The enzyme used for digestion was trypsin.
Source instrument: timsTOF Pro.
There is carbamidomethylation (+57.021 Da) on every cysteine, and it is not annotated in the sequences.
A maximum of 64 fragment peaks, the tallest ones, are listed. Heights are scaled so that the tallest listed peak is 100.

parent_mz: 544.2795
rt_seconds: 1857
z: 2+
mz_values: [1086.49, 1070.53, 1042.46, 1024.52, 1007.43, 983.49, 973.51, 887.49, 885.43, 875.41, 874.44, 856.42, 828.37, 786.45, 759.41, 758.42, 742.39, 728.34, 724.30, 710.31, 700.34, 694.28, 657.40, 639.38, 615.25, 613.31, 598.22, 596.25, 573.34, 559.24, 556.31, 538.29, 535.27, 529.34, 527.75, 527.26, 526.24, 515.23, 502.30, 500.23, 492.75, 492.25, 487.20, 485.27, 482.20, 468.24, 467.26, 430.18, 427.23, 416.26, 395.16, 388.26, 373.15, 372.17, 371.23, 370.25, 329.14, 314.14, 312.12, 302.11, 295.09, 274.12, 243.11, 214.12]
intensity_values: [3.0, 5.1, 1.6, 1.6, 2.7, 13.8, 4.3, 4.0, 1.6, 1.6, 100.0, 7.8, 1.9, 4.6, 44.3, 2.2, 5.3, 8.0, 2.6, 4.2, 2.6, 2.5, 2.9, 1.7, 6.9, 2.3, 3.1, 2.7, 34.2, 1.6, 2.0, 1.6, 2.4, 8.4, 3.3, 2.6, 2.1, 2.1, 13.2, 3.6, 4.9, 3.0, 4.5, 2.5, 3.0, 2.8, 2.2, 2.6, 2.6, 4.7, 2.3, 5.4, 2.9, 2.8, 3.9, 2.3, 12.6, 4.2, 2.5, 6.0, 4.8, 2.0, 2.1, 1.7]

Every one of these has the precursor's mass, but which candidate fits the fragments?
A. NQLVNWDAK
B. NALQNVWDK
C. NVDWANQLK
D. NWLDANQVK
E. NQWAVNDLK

C
b and y ions with a match: 2 for A, 2 for B, 9 for C, 1 for D and 4 for E.

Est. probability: 99%
Matched peaks: 214.12 -> b2 | 243.11 -> internal-NQ | 274.12 -> internal-DW-CO | 302.11 -> internal-DW | 312.12 -> b3-NH3 | 314.14 -> internal-ANQ | 329.14 -> b3 | 370.25 -> y3-H2O | 371.23 -> y3-NH3 | 372.17 -> internal-WAN | 373.15 -> internal-DWA | 388.26 -> y3 | 485.27 -> y4-NH3 | 487.20 -> internal-DWAN | 500.23 -> internal-WANQ | 502.30 -> y4 | 515.23 -> b4 | 535.27 -> p-H2O²⁺ | 556.31 -> y5-NH3 | 573.34 -> y5 | 742.39 -> y6-NH3 | 759.41 -> y6 | 874.44 -> y7 | 973.51 -> y8